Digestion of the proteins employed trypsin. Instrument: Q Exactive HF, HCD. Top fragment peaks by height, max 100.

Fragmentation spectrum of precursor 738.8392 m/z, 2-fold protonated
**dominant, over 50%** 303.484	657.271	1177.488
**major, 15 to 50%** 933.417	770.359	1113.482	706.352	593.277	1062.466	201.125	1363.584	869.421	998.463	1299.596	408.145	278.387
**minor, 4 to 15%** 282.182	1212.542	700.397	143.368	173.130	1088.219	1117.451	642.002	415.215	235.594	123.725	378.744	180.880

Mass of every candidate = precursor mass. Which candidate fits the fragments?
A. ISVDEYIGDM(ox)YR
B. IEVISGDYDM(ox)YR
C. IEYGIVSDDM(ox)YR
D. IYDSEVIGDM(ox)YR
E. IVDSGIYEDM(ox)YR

A fits best. Per candidate, the matched b and y ions number 8 for A, 1 for B, 1 for C, 5 for D and 3 for E.

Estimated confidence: almost certain, 99%
Fragment annotation:
657.271 y5
1177.488 y9
933.417 y7
770.359 y6
706.352 y6-CH4SO
1062.466 y8
201.125 b2
1363.584 y11
869.421 y7-CH4SO
998.463 y8-CH4SO
1299.596 y11-CH4SO
408.145 DEY internal
282.182 b3-H2O
173.130 a2
415.215 b4